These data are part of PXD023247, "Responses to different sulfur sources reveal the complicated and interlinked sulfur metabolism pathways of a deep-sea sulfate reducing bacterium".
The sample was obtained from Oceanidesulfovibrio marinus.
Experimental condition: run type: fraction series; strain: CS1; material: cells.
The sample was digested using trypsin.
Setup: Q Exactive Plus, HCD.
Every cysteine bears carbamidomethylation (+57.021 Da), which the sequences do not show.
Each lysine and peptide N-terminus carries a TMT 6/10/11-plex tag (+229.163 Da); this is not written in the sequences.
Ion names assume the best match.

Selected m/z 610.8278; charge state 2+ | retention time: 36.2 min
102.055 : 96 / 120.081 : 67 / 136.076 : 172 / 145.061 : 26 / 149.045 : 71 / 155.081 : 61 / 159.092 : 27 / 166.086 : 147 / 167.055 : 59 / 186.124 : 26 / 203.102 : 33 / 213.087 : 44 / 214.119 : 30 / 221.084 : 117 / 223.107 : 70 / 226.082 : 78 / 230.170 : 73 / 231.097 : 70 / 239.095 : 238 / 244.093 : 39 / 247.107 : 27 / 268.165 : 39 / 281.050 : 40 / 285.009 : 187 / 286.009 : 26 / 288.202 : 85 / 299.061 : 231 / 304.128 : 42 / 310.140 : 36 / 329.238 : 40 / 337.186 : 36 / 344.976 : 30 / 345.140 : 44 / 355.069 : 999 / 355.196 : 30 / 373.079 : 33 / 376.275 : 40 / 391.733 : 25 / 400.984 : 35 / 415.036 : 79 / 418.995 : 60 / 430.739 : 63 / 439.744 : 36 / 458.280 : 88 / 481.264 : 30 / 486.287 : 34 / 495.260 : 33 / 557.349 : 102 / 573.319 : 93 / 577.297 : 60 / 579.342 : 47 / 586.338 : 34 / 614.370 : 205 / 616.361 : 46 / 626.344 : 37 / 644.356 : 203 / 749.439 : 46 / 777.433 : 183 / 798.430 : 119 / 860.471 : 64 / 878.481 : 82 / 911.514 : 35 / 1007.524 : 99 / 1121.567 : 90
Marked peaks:
* 166.086 = y1 +F
* 223.107 = y2 +G
* 310.140 = y3 +S
* 577.297 = y6 +PGL
* 486.287 = b3 +QGA
* 573.319 = b4 +S
* 644.356 = b5 +A
* 798.430 = b7 +PG
* 911.514 = b8 +L
* 626.344 = b5-H2O
* 616.361 = a5
* 120.081 = imm(F)
* 230.170 = tag ion
Suggested sequence: QGASAPGLSGF
Match confidence: firm
Modifications: only the fixed ones | Intensity explained: 18% | Backbone bonds with an ion: 7 of 10 | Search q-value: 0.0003 | Neutral mass: 1219.641 Da | Residues the ladder does not order: Q1-A3, P6-G7